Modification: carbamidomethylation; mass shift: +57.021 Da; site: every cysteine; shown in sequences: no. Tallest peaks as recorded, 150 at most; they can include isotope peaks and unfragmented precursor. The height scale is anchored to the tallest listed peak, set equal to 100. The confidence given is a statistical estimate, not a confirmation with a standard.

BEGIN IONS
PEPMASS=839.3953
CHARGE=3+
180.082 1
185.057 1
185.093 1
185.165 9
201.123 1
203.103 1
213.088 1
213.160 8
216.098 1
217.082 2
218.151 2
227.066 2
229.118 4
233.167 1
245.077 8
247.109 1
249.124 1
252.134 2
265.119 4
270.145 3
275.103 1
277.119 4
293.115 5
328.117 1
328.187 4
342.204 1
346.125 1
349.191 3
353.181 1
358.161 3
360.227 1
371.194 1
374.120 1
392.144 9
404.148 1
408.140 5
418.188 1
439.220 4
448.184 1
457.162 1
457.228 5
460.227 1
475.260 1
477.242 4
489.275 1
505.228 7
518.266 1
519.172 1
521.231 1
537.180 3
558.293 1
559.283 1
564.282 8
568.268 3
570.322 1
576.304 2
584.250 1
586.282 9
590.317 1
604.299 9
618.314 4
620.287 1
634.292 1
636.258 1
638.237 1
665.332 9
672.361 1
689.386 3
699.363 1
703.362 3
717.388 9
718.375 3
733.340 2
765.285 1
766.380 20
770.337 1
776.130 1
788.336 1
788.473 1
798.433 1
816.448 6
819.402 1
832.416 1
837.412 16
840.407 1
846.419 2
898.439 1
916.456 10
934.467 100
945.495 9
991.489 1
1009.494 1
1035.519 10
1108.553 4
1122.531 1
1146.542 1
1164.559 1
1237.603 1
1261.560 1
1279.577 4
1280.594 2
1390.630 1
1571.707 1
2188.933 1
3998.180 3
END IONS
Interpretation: VLFEDLVEYEDETPATTSQMAK - almost certain
Modifications: none | Elemental formula: C110H170N24O41S | Calculated mass: 2515.1676 Da | Precursor mass error: -1.4 ppm | Matched intensity: 87% | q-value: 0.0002 | Order not fixed by the main ion series: V1-L2, A21-K22
Fragment matches: y2 = 218.151, y3 = 349.191, y4 = 477.242, y5 = 564.282, y6 = 665.332, y7 = 766.380, y8 = 837.412, y9 = 934.467, y10 = 1035.519, y10^2 = 518.266, y11 = 1164.559, y12 = 1279.577, y14 = 1571.707, b2 = 213.160, b3 = 360.227, b4 = 489.275, b5 = 604.299, b6 = 717.388, b7 = 816.448, b8 = 945.495, b9 = 1108.553, b10 = 1237.603, y2-17 = 201.123, y4-17 = 460.227, y8-18 = 819.402, y9-18 = 916.456, y11-18 = 1146.542, y12-18 = 1261.560, y13-18 = 1390.630, b5-18 = 586.282, b6-18 = 699.363, b7-18 = 798.433, a2 = 185.165, a5 = 576.304, a6 = 689.386, int TT-18 = 185.093, int TT = 203.103, int SQ = 216.098, int ED-28 = 217.082, int ED-18 = 227.066, int DL = 229.118, int ED = 245.077, int FE-28 = 249.124, int TPA-18 = 252.134, int EY-28 = 265.119, int TPA = 270.145, int EY-18 = 275.103, int FE = 277.119, int EY = 293.115, int DET-18 = 328.117, int DLV = 328.187, int LVE = 342.204, int DET = 346.125, int EDL = 358.161, int TPAT = 371.194, int EDE = 374.120, int FED = 392.144, int YED = 408.140, int TSQM = 448.184, int EDLV = 457.228, int LFED = 505.228, int EYED = 537.180

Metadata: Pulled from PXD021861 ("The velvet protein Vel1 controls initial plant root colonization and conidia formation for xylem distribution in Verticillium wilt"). Organism: Verticillium dahliae JR2. Sample details: strain: JR2; material: mycelium; medium: potato dextrose medium; time: 72 h growth; extract: GFP-Trap affinity pull-down. The peptides result from digestion with trypsin. Note that the instrument was Q Exactive HF. Charge deconvolution was applied to those fragments whose charge was readable.